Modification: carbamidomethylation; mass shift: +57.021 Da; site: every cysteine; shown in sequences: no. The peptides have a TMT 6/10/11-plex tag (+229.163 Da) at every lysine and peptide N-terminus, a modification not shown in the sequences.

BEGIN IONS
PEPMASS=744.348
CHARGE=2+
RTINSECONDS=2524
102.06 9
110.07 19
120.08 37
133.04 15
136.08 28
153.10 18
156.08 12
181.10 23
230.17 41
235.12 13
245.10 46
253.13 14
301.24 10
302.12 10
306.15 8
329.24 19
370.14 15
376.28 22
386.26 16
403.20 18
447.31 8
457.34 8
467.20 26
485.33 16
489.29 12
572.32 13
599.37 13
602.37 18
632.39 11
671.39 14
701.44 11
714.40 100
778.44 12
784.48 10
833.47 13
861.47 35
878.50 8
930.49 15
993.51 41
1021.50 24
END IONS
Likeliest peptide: VGVNDFCPM(+15.99)GF, 90%; or VGVNDFCP(+15.99)MGF, 10%
Mods: oxidation on M9; Share of listed intensity explained: 58%; Bonds covered: 8 of 10; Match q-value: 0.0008; Species: Homo sapiens; Neutral mass: 1486.681 Da; Order taken from the database: M9-F11
Explained peaks, taking the likeliest candidate:
714.40,b5
230.17,whole tag
993.51,a7
120.08,immonium F
861.47,b6
467.20,y4
1021.50,b7
329.24,b1
403.20,y4-CH4SO
386.26,b2
485.33,b3
133.04,immonium C(cam)
370.14,y3
599.37,b4
833.47,a6
302.12,internal PM(+15.99)G
301.24,a1
306.15,y3-CH4SO
457.34,a3

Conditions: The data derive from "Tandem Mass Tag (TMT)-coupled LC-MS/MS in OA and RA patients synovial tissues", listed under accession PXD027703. The sample originates from Homo sapiens. Conditions of this sample: run type: fraction series; material: synovial tissue; mixed groups: rheumatoid arthritis pools and osteoarthritis pools; extract: high pH reversed-phase peptide fraction. The protease here was trypsin. Fragment spectra were generated by HCD and measured on Q Exactive.